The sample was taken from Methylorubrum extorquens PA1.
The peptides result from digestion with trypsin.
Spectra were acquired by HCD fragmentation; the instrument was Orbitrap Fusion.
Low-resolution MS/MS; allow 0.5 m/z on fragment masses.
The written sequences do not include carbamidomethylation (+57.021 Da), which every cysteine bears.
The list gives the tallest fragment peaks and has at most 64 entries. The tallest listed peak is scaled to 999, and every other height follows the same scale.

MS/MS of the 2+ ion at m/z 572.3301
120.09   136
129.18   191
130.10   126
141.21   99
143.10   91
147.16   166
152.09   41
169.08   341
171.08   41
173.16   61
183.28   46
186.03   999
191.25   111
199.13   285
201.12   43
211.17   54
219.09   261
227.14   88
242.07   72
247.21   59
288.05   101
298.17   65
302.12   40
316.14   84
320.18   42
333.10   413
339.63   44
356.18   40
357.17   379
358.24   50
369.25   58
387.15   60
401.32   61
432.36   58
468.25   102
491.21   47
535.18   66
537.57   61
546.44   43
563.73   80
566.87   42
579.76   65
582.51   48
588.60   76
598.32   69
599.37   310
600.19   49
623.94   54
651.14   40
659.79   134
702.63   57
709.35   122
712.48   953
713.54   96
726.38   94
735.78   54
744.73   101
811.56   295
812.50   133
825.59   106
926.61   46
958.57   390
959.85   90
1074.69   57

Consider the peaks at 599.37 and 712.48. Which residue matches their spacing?
The two peaks differ by 113.11; this matches leucine or isoleucine (L/I), residue mass 113.08.

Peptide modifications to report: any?
No reportable modification.

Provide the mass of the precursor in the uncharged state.
1142.646 Da, from (m/z − 1.00728) × 2.

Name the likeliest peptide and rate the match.
GQFVLNQPIK
P(correct): 99%

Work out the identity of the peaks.
120.09 imm(F) | 129.18 y1-18 | 147.16 y1 | 169.08 b2-17 | 186.03 b2 | 316.14 b3-17 | 333.10 b3 | 357.17 y3 | 358.24 y3 13C | 432.36 b4 | 468.25 y4-17 | 599.37 y5 | 600.19 y5 13C | 712.48 y6 | 713.54 y6 13C | 811.56 y7 | 812.50 y7 13C | 958.57 y8

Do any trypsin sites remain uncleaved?
No.